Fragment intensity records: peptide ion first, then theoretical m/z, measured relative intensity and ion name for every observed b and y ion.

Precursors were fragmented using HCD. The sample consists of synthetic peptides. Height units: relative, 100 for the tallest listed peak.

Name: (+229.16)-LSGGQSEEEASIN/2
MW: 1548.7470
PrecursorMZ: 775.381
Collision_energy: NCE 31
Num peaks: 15
133.061 41 y1
246.145 38 y2
333.177 6 y3
343.254 14 b1
404.214 4 y4
430.286 15 b2
487.308 7 b3
544.329 15 b4
672.388 100 b5
759.420 58 b6
888.462 94 b7
1017.505 67 b8
1146.548 31 b9
1217.585 23 b10
1304.617 19 b11

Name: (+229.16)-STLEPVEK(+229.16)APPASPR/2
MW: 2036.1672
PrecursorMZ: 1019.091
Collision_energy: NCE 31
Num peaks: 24
175.119 21 y1
272.172 13 y2
317.202 14 b1
359.204 9 y3
418.250 25 b2
526.824 10 y8(2+)
531.334 25 b3
624.346 66 y6
660.377 99 b4
689.406 50 y11(2+)
695.383 14 y7
753.927 7 y12(2+)
856.498 13 b6
860.993 12 y14(2+)
883.509 14 b13(2+)
985.540 26 b7
1052.641 25 y8
1181.684 13 y9
1342.798 22 b8
1377.805 100 y11
1413.835 47 b9
1506.848 14 y12
1619.932 12 y13
1720.979 11 y14

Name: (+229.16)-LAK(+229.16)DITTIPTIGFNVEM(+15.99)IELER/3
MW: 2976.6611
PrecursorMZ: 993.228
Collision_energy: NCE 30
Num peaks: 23
175.119 3 y1
343.254 3 b1
443.792 21 b4(2+)
500.334 6 b5(2+)
550.858 12 b6(2+)
601.381 52 b7(2+)
657.924 100 b8(2+)
706.450 3 b9(2+)
756.974 15 b10(2+)
813.516 9 b11(2+)
832.422 18 y14(2+)
842.026 9 b12(2+)
935.450 6 y7
972.582 15 b14(2+)
1034.519 6 y8
1086.638 3 b16(2+)
1148.562 6 y9
1201.756 9 b7
1295.630 3 y10
1314.840 15 b8
1352.651 15 y11
1465.736 3 y12
1663.836 21 y14

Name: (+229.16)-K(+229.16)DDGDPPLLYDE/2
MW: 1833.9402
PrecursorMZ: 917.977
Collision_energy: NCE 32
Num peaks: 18
148.060 2 y1
263.087 12 y2
426.151 4 y3
543.795 43 b6(2+)
587.428 4 b1
592.322 24 b7(2+)
648.864 49 b8(2+)
702.455 8 b2
705.406 31 b9(2+)
749.372 4 y6
786.937 2 b10(2+)
817.482 16 b3
844.451 10 b11(2+)
846.424 47 y7
874.503 4 b4
989.530 100 b5
1086.583 4 b6
1296.720 2 b8

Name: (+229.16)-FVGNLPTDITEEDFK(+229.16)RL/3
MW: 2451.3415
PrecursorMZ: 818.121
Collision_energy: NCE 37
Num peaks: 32
288.203 4 y2
323.234 4 y3(2+)
377.239 71 b1
396.768 74 y4(2+)
454.282 16 y5(2+)
476.307 36 b2
518.803 33 y6(2+)
533.328 19 b3
583.324 4 y7(2+)
633.848 26 y8(2+)
647.371 100 b4
690.390 83 y9(2+)
747.904 5 y10(2+)
760.456 100 b5
792.529 24 y4
798.428 4 y11(2+)
846.954 71 y12(2+)
903.496 9 y13(2+)
907.556 10 y5
958.556 5 b7
960.517 6 y14(2+)
989.028 26 y15(2+)
1036.599 8 y6
1038.562 23 y16(2+)
1073.583 41 b8
1083.080 7 b15(2+)
1165.641 9 y7
1266.689 18 y8
1379.773 8 y9
1494.800 4 y10
1660.827 4 b13
1692.901 15 y12

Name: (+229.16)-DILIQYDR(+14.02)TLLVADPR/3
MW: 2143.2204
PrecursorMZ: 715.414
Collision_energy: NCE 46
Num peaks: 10
175.119 55 y1
272.172 100 y2
345.197 27 b1
458.281 12 b2
571.365 13 b3
684.449 5 b4
783.472 2 y7
812.508 3 b5
975.571 2 b6
1090.598 4 b7

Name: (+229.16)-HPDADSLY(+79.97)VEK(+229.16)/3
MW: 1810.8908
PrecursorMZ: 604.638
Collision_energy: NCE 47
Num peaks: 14
184.118 3 b1(2+)
290.158 61 b3(2+)
325.677 13 b4(2+)
367.229 100 b1
376.276 66 y1
383.190 31 b5(2+)
426.706 13 b6(2+)
505.318 46 y2
579.309 22 b3
604.387 32 y3
650.346 6 b4
765.373 18 b5
847.416 10 y4
852.405 7 b6

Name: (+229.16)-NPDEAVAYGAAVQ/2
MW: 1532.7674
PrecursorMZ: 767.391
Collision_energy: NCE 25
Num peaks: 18
147.076 75 y1
246.145 75 y2
317.182 11 y3
344.213 7 b1
388.219 4 y4
445.241 11 y5
556.293 7 b3
608.304 14 y6
679.341 4 y7
685.335 7 b4
756.373 25 b5
855.441 68 b6
926.478 100 b7
1089.541 32 b8
1146.563 14 b9
1217.600 32 b10
1288.637 54 b11
1387.706 21 b12